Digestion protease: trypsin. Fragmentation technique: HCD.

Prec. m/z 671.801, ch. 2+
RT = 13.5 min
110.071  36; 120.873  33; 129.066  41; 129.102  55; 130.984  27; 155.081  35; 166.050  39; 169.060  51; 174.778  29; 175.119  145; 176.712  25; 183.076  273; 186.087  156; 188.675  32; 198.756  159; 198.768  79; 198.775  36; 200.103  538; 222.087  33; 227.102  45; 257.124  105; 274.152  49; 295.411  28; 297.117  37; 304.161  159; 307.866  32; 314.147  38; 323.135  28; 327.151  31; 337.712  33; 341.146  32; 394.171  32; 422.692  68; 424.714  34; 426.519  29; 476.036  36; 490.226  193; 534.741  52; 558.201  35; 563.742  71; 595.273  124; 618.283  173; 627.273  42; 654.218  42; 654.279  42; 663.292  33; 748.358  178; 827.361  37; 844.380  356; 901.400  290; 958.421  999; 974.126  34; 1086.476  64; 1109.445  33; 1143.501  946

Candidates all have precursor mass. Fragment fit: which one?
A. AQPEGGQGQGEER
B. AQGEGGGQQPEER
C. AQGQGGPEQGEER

The answer is C. Number of matched b and y ions: 6 for A, 6 for B and 12 for C.

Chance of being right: 0.99
Marked peaks: {"internal GP": 155.081, "y1": 175.119, "b2-NH3": 183.076, "internal QG": 186.087, "b2": 200.103, "internal PE": 227.102, "b3": 257.124, "y2": 304.161, "internal QGQ": 314.147, "internal GGPE": 341.146, "y7 2+": 422.692, "y4": 490.226, "y10-H2O 2+": 534.741, "y11-NH3 2+": 563.742, "y5": 618.283, "y12-H2O 2+": 627.273, "parent-NH3 2+": 663.292, "y7": 844.380, "y8": 901.400, "y9": 958.421, "y10": 1086.476, "y11": 1143.501}